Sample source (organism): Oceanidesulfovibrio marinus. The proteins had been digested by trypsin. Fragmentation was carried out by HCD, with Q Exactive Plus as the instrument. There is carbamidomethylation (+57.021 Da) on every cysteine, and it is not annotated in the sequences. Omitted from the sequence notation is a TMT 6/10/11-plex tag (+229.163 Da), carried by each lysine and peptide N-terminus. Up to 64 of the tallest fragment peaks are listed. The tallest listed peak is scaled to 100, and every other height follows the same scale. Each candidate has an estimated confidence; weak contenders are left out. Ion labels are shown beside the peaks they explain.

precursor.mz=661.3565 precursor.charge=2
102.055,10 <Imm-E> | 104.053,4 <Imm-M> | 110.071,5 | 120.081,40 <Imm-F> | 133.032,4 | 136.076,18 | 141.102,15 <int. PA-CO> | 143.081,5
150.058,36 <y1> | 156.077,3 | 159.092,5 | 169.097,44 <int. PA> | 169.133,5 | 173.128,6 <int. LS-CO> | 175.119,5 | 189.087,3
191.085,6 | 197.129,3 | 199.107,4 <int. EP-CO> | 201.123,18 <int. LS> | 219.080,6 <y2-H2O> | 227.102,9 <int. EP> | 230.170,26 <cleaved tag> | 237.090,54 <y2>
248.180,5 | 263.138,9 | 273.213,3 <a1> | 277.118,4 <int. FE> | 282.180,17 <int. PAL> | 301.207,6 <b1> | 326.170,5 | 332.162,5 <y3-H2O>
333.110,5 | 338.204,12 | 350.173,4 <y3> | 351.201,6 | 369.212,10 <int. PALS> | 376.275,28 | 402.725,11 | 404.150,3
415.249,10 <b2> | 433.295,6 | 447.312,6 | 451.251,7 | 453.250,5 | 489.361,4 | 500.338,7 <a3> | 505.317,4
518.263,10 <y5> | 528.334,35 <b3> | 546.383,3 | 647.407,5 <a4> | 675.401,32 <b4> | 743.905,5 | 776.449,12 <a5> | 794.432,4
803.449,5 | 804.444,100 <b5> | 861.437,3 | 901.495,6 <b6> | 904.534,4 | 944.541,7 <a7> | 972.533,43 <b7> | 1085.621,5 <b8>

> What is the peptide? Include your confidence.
{"ANIFEPALSM": "99%"}

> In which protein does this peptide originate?
pyruvate carboxylase (E8L03_04525, A0ABX6NCB6), residues 671 to 680 (other genes whose proteins hold it: 1).

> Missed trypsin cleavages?
No, none.